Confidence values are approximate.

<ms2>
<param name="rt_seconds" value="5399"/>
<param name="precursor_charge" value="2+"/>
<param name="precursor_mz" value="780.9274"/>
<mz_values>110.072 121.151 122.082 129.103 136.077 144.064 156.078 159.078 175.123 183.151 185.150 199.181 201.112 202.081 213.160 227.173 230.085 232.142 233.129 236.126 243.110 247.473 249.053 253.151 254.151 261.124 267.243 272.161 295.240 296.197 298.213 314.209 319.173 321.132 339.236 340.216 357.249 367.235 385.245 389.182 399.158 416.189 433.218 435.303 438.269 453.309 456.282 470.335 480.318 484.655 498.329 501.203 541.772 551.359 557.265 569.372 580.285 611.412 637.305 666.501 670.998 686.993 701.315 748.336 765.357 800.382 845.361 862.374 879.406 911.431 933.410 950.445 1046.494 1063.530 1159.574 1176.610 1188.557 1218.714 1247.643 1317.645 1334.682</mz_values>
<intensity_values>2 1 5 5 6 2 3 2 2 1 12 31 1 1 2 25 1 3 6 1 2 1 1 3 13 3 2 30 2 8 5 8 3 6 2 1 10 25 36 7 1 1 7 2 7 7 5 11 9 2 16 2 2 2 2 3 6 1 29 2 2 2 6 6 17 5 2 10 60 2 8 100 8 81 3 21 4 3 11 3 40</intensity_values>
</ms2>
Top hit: ILSALLANQGFNSGR
Confidence: very high, 99%
Modified residues: none | Chemical formula: C68H113N21O21 | Precursor error: -1.1 ppm | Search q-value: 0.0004
Explained peaks: 950.445 is y9+, 1063.530 is y10+, 879.406 is y8+, 1334.682 is y13+, 385.245 is b4+, 199.181 is a2+, 272.161 is internal LSA, 637.305 is y6+, 227.173 is b2+, 367.235 is b4-H2O+, 1176.610 is y11+, 765.357 is y7+, 498.329 is b5+, 254.151 is internal LSA-H2O, 1247.643 is y12+, 470.335 is a5+, 357.249 is a4+, 862.374 is y8-NH3+, 480.318 is b5-H2O+, 933.410 is y9-NH3+, 1046.494 is y10-NH3+, 296.197 is b3-H2O+, 314.209 is b3+, 433.218 is y4+, 748.336 is y7-NH3+, 580.285 is y5+, 298.213 is internal ALL, 1317.645 is y13-NH3+, 232.142 is y2+, 319.173 is y3+, 1159.574 is y11-NH3+, 243.110 is internal NQ, 159.078 is internal SA, 611.412 is b6+, 416.189 is y4-NH3+, 202.081 is internal NS

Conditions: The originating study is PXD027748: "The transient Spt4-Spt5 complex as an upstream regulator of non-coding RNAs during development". The sample derives from Paramecium tetraurelia. Experimental condition: material: whole-cell extract; time: beginning of sexual cycle (meiosis); medium: WGP medium, then starved; extract: anti-FLAG immunoprecipitate. enzyme=trypsin. MS used: Q Exactive.